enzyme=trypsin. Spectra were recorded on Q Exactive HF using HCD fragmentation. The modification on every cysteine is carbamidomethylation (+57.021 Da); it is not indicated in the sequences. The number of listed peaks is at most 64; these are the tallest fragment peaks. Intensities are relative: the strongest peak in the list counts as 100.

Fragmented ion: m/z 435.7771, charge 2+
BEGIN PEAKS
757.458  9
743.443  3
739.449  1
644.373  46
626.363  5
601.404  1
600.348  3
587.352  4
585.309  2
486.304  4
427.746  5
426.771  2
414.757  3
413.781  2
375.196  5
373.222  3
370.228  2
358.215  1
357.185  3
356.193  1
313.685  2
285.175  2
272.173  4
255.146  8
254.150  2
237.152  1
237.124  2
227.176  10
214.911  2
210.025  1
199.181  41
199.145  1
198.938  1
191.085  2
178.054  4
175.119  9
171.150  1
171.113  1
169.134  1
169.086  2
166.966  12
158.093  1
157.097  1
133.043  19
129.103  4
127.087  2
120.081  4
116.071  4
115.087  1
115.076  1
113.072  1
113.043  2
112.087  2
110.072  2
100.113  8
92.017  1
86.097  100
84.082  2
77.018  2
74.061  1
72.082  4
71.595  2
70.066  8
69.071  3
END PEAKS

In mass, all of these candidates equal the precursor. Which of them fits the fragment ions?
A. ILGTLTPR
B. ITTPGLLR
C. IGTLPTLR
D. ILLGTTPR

Candidate A. Matched b and y ions by option: 8 for A, 2 for B, 4 for C and 6 for D.

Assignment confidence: 99%
Annotated peaks: imm. P at 70.07, imm. T at 74.06, imm. L/I at 86.10, imm. R-NH3 at 112.09, y1-NH3 at 158.09, internal LG at 171.11, y1 at 175.12, a2 at 199.18, b2 at 227.18, y2-NH3 at 255.15, y2 at 272.17, y5-H2O 2+ at 285.18, y6-H2O 2+ at 313.69, y3-NH3 at 356.19, y7-H2O 2+ at 370.23, y3 at 373.22, p-H2O 2+ at 426.77, y4 at 486.30, y5 at 587.35, y6-H2O at 626.36, y6 at 644.37, y7-H2O at 739.45, y7 at 757.46